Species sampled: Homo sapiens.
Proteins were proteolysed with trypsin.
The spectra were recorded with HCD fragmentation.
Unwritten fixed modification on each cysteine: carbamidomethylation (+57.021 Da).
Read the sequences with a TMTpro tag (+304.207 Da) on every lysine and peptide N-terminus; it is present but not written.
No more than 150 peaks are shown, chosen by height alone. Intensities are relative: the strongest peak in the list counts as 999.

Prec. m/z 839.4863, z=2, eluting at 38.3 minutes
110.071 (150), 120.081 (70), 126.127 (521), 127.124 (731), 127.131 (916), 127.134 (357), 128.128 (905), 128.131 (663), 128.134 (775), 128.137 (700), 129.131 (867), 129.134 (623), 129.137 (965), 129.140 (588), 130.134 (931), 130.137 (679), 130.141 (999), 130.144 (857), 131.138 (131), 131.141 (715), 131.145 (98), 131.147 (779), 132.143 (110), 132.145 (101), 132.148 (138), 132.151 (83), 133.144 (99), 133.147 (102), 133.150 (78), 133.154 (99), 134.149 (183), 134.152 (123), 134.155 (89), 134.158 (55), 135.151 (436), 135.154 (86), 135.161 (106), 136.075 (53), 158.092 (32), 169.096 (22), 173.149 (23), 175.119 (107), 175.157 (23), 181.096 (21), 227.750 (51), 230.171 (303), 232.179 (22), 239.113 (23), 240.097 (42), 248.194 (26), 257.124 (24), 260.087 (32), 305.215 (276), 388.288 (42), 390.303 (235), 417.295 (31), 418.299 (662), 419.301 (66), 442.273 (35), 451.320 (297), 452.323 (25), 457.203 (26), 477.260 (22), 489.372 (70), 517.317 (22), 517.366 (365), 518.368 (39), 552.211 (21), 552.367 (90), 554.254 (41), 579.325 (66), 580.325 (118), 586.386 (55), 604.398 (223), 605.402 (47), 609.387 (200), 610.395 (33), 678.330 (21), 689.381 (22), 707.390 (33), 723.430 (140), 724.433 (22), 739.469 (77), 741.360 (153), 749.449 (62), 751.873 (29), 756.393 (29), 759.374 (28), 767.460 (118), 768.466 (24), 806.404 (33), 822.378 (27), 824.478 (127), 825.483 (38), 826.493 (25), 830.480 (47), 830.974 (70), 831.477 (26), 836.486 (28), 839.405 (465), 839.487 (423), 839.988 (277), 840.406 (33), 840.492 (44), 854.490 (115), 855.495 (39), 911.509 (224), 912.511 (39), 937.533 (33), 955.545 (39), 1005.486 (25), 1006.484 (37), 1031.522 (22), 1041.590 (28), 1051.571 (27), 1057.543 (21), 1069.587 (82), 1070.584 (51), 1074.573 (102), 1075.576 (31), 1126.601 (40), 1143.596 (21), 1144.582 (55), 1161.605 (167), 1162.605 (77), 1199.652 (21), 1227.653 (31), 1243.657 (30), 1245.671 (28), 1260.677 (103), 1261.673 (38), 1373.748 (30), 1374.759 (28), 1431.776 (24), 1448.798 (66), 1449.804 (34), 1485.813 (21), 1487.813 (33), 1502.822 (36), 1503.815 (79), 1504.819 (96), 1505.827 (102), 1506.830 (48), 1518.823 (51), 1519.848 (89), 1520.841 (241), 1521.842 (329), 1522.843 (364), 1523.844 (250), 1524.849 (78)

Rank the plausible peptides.
1. LVSYSTNGTK - 99%

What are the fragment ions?
451.320: y1 | 552.367: y2 | 609.387: y3 | 723.430: y4 | 824.478: y5 | 911.509: y6 | 1074.573: y7 | 1161.605: y8 | 1260.677: y9 | 418.299: b1 | 517.366: b2 | 604.398: b3 | 767.460: b4 | 854.490: b5 | 955.545: b6 | 1069.587: b7 | 1126.601: b8 | 1227.653: b9 | 1057.543: y7-NH3 | 1143.596: y8-H2O | 1144.582: y8-NH3 | 1243.657: y9-NH3 | 586.386: b3-H2O | 749.449: b4-H2O | 836.486: b5-H2O | 937.533: b6-H2O | 1051.571: b7-H2O | 390.303: a1 | 489.372: a2 | 739.469: a4 | 826.493: a5 | 1041.590: a7 | 1199.652: a9 | 830.480: precursor-H2O(2+) | 830.974: precursor-NH3(2+) | 839.487: precursor(2+) | 136.075: immonium Y | 305.215: intact tag | 126.127: reporter ion | 127.124: reporter ion | 127.131: reporter ion | 127.134: reporter ion | 128.128: reporter ion | 128.131: reporter ion | 128.134: reporter ion | 128.137: reporter ion | 129.131: reporter ion | 129.134: reporter ion | 129.137: reporter ion | 129.140: reporter ion | 130.134: reporter ion | 130.137: reporter ion | 130.141: reporter ion | 130.144: reporter ion | 131.138: reporter ion | 131.141: reporter ion | 131.145: reporter ion | 131.147: reporter ion | 132.143: reporter ion | 132.145: reporter ion | 132.148: reporter ion | 132.151: reporter ion | 133.144: reporter ion | 133.147: reporter ion | 133.150: reporter ion | 133.154: reporter ion | 134.149: reporter ion | 134.152: reporter ion | 134.155: reporter ion | 134.158: reporter ion | 135.151: reporter ion | 135.154: reporter ion | 135.161: reporter ion | 419.301: b1 M+1 | 452.323: y1 M+1 | 518.368: b2 M+1 | 605.402: b3 M+1 | 610.395: y3 M+1 | 724.433: y4 M+1 | 768.466: b4 M+1 | 825.483: y5 M+1 | 831.477: precursor-NH3(2+) M+1 | 839.988: precursor(2+) M+1 | 840.492: precursor(2+) M+2 | 855.495: b5 M+1 | 912.511: y6 M+1 | 1070.584: b7 M+1 | 1075.576: y7 M+1 | 1162.605: y8 M+1 | 1261.673: y9 M+1

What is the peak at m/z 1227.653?
That's b9 at m/z 1227.653, in other words the first 9 residues (LVSYSTNGT), charge 1+.